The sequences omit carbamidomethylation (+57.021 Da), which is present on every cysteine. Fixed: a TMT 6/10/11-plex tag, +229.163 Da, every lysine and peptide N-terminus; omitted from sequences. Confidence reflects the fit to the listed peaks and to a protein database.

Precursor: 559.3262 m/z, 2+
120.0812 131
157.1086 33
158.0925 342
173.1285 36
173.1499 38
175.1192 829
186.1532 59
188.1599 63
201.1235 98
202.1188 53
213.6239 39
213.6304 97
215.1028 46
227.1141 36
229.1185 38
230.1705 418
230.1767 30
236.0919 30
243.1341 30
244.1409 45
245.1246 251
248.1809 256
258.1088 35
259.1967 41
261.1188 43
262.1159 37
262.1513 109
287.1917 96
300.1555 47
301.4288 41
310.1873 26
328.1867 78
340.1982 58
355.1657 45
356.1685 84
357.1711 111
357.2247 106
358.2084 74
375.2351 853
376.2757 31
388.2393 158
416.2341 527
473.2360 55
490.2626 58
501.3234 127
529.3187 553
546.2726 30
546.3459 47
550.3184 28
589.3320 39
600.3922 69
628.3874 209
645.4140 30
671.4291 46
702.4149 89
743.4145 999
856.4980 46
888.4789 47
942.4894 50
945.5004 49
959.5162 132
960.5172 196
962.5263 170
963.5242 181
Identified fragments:
b5 743.41
y3 375.24
y1 175.12
b3 529.32
b2 416.23
cleaved tag 230.17
y1-NH3 158.09
y2-NH3 245.12
b4 628.39
a2 388.24
a3 501.32
y2 262.15
y3-H2O 357.22
int. LS 201.12
b1 287.19
y6 702.41
int. LVD 328.19
y3-NH3 358.21
a4 600.39
y4 490.26
y4-NH3 473.24
b6 856.50
int. VD 215.10
y2-H2O 244.14
a1 259.20
y5 589.33
int. DL 229.12
int. LS-CO 173.13
y1-H2O 157.11
int. EL 243.13
prec-H2O 2+ 550.32
Best match: GELVDLSR (99%)
PTMs: only the fixed ones | Chemical formula: C45[13C]4H85N12[15N]O16 | Calculated mass: 1116.6342 Da | Precursor mass error: +3.3 ppm | Explained intensity: 73% | Cleavages seen: 7 of 7 | Source protein: Coiled-coil and C2 domain-containing protein 1A (Cc2d1a, Q8K1A6) | Species: Mus musculus | Observed mass: 1116.638 Da

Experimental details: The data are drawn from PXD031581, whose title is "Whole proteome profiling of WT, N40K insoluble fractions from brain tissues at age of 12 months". The analysed material came from Mus musculus. Sample conditions: run type: fraction series; material: hippocampus; time: 12 months of age; extract: RIPA-insoluble fraction (8 M urea, 2% SDS); tmt mix: wild type and N40K transgenic; fraction: 36. The sample was digested using trypsin. Spectra were acquired by HCD fragmentation; the instrument was Q Exactive HF.